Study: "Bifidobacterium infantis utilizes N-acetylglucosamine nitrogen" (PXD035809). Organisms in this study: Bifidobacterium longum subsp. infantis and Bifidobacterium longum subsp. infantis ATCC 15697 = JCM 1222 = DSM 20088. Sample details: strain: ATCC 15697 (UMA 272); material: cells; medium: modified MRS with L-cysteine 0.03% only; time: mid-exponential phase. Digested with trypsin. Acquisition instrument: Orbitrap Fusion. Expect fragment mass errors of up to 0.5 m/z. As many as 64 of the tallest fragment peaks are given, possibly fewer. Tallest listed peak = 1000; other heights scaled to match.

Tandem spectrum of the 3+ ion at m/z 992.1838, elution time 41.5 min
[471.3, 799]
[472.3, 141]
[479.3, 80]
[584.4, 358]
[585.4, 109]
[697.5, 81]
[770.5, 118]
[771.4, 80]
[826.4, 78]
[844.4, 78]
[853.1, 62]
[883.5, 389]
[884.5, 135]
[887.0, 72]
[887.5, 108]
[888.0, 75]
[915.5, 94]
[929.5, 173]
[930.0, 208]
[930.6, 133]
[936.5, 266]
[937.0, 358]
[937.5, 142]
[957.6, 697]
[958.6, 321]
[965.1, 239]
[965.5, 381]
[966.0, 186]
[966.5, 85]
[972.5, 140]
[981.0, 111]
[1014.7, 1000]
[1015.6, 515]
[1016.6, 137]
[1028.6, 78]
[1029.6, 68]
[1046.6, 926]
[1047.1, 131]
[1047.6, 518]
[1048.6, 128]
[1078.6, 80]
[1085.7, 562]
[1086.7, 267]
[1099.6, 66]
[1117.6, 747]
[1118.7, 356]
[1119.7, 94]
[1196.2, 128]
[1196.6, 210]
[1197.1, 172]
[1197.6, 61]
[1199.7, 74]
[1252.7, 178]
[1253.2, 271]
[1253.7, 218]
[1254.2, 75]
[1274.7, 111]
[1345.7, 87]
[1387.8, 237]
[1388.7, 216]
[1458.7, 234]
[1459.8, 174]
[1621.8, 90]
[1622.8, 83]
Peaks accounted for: 471.3 = y4, 584.4 = y5, 697.5 = y6, 957.6 = y8, 479.3 = y8++, 1014.7 = y9, 1085.7 = y10, 929.5 = y16++, 965.1 = y17++, 770.5 = b8, 883.5 = b9, 1117.6 = b11, 981.0 = b18++, 1196.2 = b22++, 1252.7 = b23++, 1253.7 = y12-H2O, 1028.6 = b10-H2O, 1099.6 = b11-H2O, 887.0 = b16-H2O++, 936.5 = b17-H2O++, 1046.6 = b10 or y18++, 472.3 = y4 13C, 585.4 = y5 13C, 884.5 = b9 13C, 958.6 = y8 13C, 1015.6 = y9 13C, 1086.7 = y10 13C, 1118.7 = b11 13C
Top candidate: IQASGAELLYAPYYYSVAGPYIIPQAR
Match confidence: 90%
Mods: none
Formula: C141H208N32O39
Monoisotopic mass: 2973.5276 Da
Error: +0.6 ppm
Intensity explained: 63%
Backbone bonds with an ion: 10 of 26
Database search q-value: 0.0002
Organism: Bifidobacterium longum
Stretches of unproven order: I1-L8, P12-V17, P20-Y21, P24-R27